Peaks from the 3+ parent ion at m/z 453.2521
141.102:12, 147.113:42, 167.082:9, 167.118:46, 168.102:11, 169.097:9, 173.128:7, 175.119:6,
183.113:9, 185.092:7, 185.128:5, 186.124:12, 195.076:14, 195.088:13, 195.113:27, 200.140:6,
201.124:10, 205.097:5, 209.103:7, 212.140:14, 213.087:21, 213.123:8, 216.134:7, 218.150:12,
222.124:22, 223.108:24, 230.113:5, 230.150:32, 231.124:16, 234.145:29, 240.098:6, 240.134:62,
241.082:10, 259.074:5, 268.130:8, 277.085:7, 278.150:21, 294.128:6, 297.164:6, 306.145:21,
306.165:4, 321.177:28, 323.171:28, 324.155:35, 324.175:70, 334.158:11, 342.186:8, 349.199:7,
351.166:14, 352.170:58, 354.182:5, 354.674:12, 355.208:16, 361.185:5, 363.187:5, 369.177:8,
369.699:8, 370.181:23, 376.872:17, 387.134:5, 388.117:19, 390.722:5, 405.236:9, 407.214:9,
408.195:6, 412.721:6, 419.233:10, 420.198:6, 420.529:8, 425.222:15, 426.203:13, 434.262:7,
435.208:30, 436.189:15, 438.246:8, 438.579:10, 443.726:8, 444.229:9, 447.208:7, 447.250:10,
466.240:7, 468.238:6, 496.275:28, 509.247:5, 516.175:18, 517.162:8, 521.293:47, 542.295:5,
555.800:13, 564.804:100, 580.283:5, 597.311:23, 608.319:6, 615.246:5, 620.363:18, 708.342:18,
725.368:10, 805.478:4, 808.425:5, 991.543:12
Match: TKHGEK[Carbamidomethyl]VSLSSK
Chance of being right: 0.90
Competing matches: none close
Mods: carbamidomethylation on K6
Theoretical neutral mass: 1356.7361 Da
Precursor error: -1.2 ppm
Cleavages seen: 9 of 11
Organism: Homo sapiens
Observed mass: 1356.734 Da
Order not fixed by the main ion series: T1-K2, G4-E5
Assignments:
* 147.113 = y1
* 212.140 = b2-H2O
* 213.123 = b2-NH3
* 216.134 = y2-H2O
* 230.150 = b2
* 234.145 = y2
* 321.177 = y3
* 349.199 = b3-H2O
* 361.185 = b6-NH3++
* 369.699 = b6++
* 376.872 = y10+++
* 419.233 = b7++
* 434.262 = y4
* 447.250 = parent-H2O+++
* 496.275 = y9++
* 509.247 = internal HGEK[Carbamidomethyl]
* 521.293 = y5
* 555.800 = y10-H2O++
* 564.804 = y10++
* 620.363 = y6
* 805.478 = y7
* 991.543 = y9

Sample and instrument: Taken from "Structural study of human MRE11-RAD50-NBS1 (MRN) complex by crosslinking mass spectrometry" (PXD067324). The sample material stems from Homo sapiens. Recorded for this sample: material: purified recombinant MRN complex with ATM and DNA; strain: Expi293F (expression host); treatment: BS3 crosslinking with 80 bp dsDNA, ATP and ATM; extract: in-gel trypsin digest. The protein sample was treated with trypsin for digestion. The experiment used Orbitrap Exploris 480 as its mass spectrometer. Processing: isotope clusters collapsed and converted to charge 1; other peaks left as measured.